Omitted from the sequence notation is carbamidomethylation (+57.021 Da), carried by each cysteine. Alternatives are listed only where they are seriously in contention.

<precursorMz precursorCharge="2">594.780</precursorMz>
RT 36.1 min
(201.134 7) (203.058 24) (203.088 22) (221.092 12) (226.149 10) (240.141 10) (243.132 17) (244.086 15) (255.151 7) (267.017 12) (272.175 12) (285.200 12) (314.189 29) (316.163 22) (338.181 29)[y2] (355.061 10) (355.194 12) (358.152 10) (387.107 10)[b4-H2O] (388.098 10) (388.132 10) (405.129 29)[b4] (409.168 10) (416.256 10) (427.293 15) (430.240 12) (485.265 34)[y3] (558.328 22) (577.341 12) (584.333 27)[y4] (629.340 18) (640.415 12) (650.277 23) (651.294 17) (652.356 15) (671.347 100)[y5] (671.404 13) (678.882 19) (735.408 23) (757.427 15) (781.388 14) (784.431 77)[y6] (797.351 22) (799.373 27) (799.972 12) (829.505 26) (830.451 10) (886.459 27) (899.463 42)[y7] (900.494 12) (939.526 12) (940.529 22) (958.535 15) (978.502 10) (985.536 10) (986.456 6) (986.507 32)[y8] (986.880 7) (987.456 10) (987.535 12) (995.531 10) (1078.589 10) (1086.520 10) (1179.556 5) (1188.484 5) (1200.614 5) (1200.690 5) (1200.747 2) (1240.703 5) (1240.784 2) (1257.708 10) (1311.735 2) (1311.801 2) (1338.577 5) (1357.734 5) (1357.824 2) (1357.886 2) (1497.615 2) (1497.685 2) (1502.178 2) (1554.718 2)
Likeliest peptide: SDSDLSVFYR [0.99]
Chemical formula: C52H77N13O19; Calculated monoisotopic mass: 1187.5459 Da; Explained intensity: 31%; Backbone bonds with an ion: 7 of 9; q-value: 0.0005; From protein: Pectinesterase (COLO4_21186, A0A1R3IV08); Residues: 335-344; Organism: Corchorus olitorius; Order not fixed by the main ion series: S1-D2, Y9-R10

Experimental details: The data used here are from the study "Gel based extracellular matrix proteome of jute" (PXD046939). The biological source of the sample is Corchorus olitorius. The sample: strain: O-4; material: seedling. The peptides result from digestion with trypsin. Spectrometer: TripleTOF 6600.